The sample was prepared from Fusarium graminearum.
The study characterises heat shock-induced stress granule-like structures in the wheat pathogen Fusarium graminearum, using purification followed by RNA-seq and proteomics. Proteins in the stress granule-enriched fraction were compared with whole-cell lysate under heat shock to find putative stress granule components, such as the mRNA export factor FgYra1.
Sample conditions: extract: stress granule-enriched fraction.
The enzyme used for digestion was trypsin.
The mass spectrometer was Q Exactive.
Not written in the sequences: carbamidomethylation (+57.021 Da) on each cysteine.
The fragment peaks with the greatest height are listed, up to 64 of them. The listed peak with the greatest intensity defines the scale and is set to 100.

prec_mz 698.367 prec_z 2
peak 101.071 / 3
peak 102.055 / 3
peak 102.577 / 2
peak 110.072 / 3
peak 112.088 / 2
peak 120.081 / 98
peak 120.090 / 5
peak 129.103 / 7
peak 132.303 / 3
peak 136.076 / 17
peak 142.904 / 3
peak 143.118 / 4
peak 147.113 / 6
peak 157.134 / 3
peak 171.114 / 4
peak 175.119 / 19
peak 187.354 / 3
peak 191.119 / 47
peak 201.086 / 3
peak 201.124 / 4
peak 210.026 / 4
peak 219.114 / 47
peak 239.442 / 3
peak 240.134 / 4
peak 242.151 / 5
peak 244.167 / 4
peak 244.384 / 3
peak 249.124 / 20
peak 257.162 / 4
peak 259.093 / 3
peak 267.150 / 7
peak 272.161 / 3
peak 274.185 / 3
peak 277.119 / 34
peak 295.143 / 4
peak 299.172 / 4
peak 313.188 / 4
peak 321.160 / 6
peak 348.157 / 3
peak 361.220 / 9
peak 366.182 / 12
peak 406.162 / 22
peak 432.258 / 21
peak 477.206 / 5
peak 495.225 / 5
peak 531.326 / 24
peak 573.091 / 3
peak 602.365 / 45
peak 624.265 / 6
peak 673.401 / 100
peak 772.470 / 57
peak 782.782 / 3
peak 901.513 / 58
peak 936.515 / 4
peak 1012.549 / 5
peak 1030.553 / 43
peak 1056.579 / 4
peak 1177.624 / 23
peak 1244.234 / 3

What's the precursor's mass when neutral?
Neutral mass = 2 × (m/z − 1.00728) = 1394.719 Da.

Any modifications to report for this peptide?
The answer is no.

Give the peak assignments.
  175.119 y1
  274.185 y2
  361.220 y3
  432.258 y4
  531.326 y5
  602.365 y6
  673.401 y7
  772.470 y8
  901.513 y9
  1030.553 y10
  1177.624 y11
  219.114 b2
  366.182 b3
  495.225 b4
  624.265 b5
  257.162 y2-NH3
  1012.549 y10-H2O
  191.119 a2
  143.118 int. VA-CO
  171.114 int. VA
  242.151 int. VAA
  249.124 int. FE-CO
  259.093 int. EE
  267.150 int. FF-CO
  277.119 int. FE
  295.143 int. FF
  313.188 int. AAVA
  406.162 int. FEE
  102.055 immonium E
  112.088 immonium R-NH3
  120.081 immonium F

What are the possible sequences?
{"AFFEEVAAVASVR": "high"}

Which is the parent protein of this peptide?
RRM domain-containing protein (FUG_LOCUS257890, A0A2H3G6G4, Gibberella zeae), residues 360 to 372.

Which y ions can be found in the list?
y1, y2, y3, y4, y5, y6, y7, y8, y9, y10 and y11.

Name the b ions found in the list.
b2, b3, b4 and b5.